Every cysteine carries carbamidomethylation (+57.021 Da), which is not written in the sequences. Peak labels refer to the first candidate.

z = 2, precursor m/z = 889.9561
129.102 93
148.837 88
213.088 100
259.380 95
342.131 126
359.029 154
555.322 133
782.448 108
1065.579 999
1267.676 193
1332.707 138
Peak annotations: 555.322 y5, 782.448 y7 +VQ, 1065.579 y9 +PW, 1267.676 y11 +TT, 129.102 y1-H2O, 213.088 internal-PD, 342.131 internal-PDE
Peptide matches:
1) IGPDETTPWVQGHITK 90%
Formula: C80H123N21O25
Error: -1.3 ppm
Bond coverage: 4 of 15
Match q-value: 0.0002
Protein: glutathione transferase (LOC101248052, A0A3Q7EQY6)
Protein positions: 129-144
Observed mass: 1777.898 Da
Order taken from the database: I1-E5, P8-W9, V10-Q11, G12-K16

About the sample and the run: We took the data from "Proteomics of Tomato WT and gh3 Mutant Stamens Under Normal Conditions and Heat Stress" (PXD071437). The material is from Solanum lycopersicum. Sample conditions: strain: Micro-Tom; material: stamens from 10 mm floral buds. Digestion protease: trypsin. The instrument in this experiment was Q Exactive.